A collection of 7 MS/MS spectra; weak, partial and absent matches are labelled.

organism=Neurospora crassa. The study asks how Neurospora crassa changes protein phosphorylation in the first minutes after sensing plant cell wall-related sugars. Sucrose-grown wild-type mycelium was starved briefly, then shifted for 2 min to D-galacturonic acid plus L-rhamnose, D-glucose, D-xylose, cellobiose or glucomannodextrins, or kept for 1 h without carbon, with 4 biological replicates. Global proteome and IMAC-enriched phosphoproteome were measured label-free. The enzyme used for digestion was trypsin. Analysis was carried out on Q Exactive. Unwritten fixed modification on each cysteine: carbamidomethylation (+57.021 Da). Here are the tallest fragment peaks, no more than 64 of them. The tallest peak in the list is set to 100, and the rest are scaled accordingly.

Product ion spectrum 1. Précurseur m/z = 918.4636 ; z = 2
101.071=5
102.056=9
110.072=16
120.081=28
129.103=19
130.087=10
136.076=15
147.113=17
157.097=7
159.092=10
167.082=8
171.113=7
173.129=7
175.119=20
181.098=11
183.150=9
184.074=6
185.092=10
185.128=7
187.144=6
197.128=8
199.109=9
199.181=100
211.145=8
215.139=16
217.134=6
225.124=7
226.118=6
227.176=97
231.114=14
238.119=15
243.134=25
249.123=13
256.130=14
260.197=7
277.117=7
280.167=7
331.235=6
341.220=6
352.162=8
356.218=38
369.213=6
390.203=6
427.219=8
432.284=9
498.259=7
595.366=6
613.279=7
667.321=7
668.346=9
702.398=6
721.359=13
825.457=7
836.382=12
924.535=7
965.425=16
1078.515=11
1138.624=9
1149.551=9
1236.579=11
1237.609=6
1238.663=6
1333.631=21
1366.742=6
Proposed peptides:
1. LLEFPSALEDCETAIK	very strong
Chemical formula: C81H130N18O28S
Calculated mass: 1834.9023 Da
Matched intensity: 69%
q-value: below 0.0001
Protein's organism: Neurospora crassa
Peak labels:
y1	147.113
y2	260.197
y3	331.235
y4	432.284
y6	721.359
y7	836.382
y8	965.425
y9	1078.515
y10	1149.551
y11	1236.579
y12	1333.631
y12^2	667.321
b2	227.176
b3	356.218
y1-H2O	129.103
y1-NH3	130.087
a2	199.181
PS-CO internal	157.097
PS-H2O internal	167.082
PS internal	185.092
AL internal	185.128
LE-CO internal	215.139
LE-H2O internal	225.124
PSA-H2O internal	238.119
LE internal	243.134
EF-CO internal	249.123
PSA internal	256.130
EF internal	277.117
PSAL internal	369.213
LEF internal	390.203
PSALE internal	498.259
immonium E	102.056
immonium F	120.081

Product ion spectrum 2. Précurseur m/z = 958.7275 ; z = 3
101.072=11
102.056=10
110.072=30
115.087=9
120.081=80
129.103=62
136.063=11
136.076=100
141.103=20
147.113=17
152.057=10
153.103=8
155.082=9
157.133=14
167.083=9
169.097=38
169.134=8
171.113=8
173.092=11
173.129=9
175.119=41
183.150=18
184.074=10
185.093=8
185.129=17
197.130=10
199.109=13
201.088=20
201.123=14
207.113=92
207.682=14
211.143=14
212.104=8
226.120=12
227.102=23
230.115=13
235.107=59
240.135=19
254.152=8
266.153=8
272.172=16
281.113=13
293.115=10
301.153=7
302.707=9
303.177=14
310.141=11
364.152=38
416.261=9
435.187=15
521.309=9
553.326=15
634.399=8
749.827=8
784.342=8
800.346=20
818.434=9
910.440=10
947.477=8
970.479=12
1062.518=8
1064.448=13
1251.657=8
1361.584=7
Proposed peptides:
1. AYEALTSYYDTHDS(ph)DDEHQHLQR	strong
Chemical formula: C119H169N34O48P
Calculated mass: 2873.1566 Da
Matched intensity: 47%
Protein's organism: Neurospora crassa
Peak labels:
y1	175.119
y2	303.177
y3	416.261
y4	553.326
y6	818.434
y7	947.477
y8	1062.518
b2	235.107
b3	364.152
b4	435.187
y11-H3PO4	1361.584
y12-H3PO4^2	749.827
y17-H3PO4^2	1064.448
a2	207.113
AL-CO internal	157.133
EA-CO internal	173.092
AL internal	185.129
EA internal	201.088
YE internal	293.115
immonium Q	101.072
immonium E	102.056
immonium H	110.072
immonium Y	136.076

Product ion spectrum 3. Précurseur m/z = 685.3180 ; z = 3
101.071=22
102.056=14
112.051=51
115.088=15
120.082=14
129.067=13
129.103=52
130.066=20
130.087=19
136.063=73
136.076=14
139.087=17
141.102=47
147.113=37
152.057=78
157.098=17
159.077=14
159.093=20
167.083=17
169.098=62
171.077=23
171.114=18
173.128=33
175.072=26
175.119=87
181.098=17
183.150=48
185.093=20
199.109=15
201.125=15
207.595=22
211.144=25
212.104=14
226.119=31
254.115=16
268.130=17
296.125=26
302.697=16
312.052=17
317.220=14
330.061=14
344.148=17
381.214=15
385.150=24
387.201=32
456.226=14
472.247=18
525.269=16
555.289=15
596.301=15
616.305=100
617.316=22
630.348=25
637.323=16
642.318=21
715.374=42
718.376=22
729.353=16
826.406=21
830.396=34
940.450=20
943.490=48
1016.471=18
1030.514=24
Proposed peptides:
1. TS(ph)TSIAANPTSPQTEEAIR	weak
2. TSTS(ph)IAANPTSPQTEEAIR	very weak
3. T(ph)STSIAANPTSPQTEEAIR	very weak
4. TST(ph)SIAANPTSPQTEEAIR	very weak
Peak labels for the first candidate:
y1	175.119
y5	617.316
y6	718.376
y8	943.490
y8^2	472.247
y9	1030.514
b2-H3PO4	171.077
immonium Q	101.071
immonium E	102.056

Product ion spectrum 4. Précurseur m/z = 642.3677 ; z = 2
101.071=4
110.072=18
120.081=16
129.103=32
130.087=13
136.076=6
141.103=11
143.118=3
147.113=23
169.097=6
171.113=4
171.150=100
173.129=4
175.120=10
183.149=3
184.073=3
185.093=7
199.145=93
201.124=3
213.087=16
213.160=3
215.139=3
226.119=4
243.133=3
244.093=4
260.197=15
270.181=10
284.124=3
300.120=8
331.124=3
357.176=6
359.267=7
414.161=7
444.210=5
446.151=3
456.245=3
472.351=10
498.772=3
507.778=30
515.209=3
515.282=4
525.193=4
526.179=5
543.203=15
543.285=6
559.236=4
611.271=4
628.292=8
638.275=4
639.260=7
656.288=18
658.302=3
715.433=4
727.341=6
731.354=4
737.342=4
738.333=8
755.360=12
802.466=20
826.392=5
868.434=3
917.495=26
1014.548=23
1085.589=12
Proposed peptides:
1. VVAPDSNELVIK	very strong
Chemical formula: C57H98N14O19
Calculated mass: 1282.7133 Da
Matched intensity: 77%
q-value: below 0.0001
Protein's organism: Neurospora crassa
Peak labels:
y1	147.113
y2	260.197
y3	359.267
y4	472.351
y6	715.433
y7	802.466
y8	917.495
y9	1014.548
y9^2	507.778
y10	1085.589
b2	199.145
b3	270.181
y1-H2O	129.103
y1-NH3	130.087
y9-H2O^2	498.772
a2	171.150
AP-CO internal	141.103
VA-CO internal	143.118
AP internal	169.097
VA internal	171.113
PD-CO internal	185.093
PD internal	213.087
LV internal	213.160
EL-CO internal	215.139
EL internal	243.133
NE internal	244.093
APD internal	284.124
PDS internal	300.120
SNE internal	331.124
NEL internal	357.176
PDSN internal	414.161
SNEL internal	444.210
DSNE internal	446.151
NELV internal	456.245
PDSNE internal	543.203
PDSNEL internal	656.288

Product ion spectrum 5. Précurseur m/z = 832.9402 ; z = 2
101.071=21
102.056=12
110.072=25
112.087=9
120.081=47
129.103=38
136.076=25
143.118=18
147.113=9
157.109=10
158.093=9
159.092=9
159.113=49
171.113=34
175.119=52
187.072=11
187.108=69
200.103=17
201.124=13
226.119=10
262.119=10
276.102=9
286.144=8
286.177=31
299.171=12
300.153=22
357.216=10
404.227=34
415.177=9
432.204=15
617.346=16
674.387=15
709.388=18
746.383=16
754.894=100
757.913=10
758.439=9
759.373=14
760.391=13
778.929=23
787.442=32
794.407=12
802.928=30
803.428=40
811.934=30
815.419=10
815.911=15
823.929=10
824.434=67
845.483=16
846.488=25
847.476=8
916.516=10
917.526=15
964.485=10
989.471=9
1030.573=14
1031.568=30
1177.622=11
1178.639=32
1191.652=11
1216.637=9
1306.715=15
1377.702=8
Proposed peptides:
1. RTFNLFANLRPCR	strong
Chemical formula: C73H117N25O18S
Calculated mass: 1663.8729 Da
Matched intensity: 29%
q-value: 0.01
Protein's organism: Neurospora crassa
Peak labels:
y1	175.119
y3	432.204
y6	815.419
y12^2	754.894
b8	964.485
b10^2	617.346
y1-H2O	157.109
y1-NH3	158.093
y3-NH3	415.177
y12-NH3^2	746.383
parent-H2O^2	823.929
parent-NH3^2	824.434
ANL internal	299.171
immonium R-NH3	112.087
immonium F	120.081

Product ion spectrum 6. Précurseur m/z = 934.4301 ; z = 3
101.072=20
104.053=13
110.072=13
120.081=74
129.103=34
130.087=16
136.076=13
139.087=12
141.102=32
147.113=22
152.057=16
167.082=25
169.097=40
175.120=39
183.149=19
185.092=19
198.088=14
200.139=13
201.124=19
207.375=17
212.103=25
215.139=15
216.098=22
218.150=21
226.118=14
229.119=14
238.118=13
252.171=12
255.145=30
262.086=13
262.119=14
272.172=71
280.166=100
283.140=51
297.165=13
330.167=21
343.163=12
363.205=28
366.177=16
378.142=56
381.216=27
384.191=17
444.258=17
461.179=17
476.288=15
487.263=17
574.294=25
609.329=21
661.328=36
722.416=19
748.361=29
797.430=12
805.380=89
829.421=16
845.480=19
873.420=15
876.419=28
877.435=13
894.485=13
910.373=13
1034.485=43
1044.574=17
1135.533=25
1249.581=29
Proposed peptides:
1. S(ph)PITLDLTSDFNPANTTGAGSSSSQPR	strong
2. SPIT(ph)LDLTSDFNPANTTGAGSSSSQPR	very weak
Chemical formula: C113H182N33O48P
Calculated mass: 2800.2553 Da
Matched intensity: 70%
Protein's organism: Neurospora crassa
Peak labels for the first candidate:
y1	175.120
y2	272.172
y4	487.263
y5	574.294
y6	661.328
y7	748.361
y8	805.380
y9	876.419
y11	1034.485
y12	1135.533
y13	1249.581
b3	378.142
y2-NH3	255.145
b2-H3PO4	167.082
b3-H3PO4	280.166
b4-H3PO4	381.216
b4-H2O	461.179
b6-H3PO4	609.329
b7-H3PO4	722.416
PA-CO internal	141.102
PA internal	169.097
NT-H2O internal	198.088
LD-CO internal	201.124
NP internal	212.103
IT internal	215.139
NT internal	216.098
QP internal	226.118
LD internal	229.119
FN internal	262.119
NPA internal	283.140
TLD internal	330.167
PANT internal	384.191
immonium Q	101.072
immonium F	120.081

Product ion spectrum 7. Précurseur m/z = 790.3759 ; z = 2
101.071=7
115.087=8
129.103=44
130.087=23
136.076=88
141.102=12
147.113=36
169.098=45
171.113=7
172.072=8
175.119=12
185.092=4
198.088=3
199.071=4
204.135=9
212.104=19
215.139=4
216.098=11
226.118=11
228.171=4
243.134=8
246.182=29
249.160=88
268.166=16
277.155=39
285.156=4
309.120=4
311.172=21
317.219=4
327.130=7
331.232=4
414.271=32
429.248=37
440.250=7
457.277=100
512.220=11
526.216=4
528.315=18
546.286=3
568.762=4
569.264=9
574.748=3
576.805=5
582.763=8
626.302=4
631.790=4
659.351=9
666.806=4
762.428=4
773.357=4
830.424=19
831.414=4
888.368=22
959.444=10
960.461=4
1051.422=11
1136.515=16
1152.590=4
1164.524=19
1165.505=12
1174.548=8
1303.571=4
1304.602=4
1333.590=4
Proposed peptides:
1. YLESQEGNMAPNVK	very strong
Chemical formula: C67H106N18O24S
Calculated mass: 1578.7348 Da
Matched intensity: 67%
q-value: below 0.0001
Protein's organism: Neurospora crassa
Peak labels:
y1	147.113
y2	246.182
y4	457.277
y5	528.315
y6	659.351
y8	830.424
y9	959.444
y11	1174.548
y12	1303.571
b2	277.155
y1-H2O	129.103
y1-NH3	130.087
y2-H2O	228.171
y4-NH3	440.250
a2	249.160
AP-CO internal	141.102
AP internal	169.098
GN internal	172.072
SQ-H2O internal	198.088
PN internal	212.104
LE-CO internal	215.139
SQ internal	216.098
LE internal	243.134
PNV internal	311.172
immonium Q	101.071
immonium Y	136.076